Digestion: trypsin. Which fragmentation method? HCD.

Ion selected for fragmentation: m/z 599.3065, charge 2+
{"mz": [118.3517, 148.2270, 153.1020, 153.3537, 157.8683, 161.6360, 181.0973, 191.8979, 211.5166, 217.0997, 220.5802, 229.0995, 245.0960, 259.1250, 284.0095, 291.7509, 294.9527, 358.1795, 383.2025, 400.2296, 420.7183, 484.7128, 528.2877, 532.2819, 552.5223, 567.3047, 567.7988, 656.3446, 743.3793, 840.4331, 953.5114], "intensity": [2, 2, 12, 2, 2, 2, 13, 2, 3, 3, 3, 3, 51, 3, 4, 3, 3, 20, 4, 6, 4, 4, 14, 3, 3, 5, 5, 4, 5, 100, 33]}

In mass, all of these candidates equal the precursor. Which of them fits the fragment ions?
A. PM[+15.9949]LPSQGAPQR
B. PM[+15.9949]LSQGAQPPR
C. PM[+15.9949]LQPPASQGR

Option A: PM[+15.9949]LPSQGAPQR.

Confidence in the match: 0.99
Peak identities: b2-CH4SO at 181.0973; a2 at 217.0997; b2 at 245.0960; b3 at 358.1795; y3-NH3 at 383.2025; y3 at 400.2296; y8++ at 420.7183; y5 at 528.2877; p-CH4SO++ at 567.3047; y6 at 656.3446; y7 at 743.3793; y8 at 840.4331; y9 at 953.5114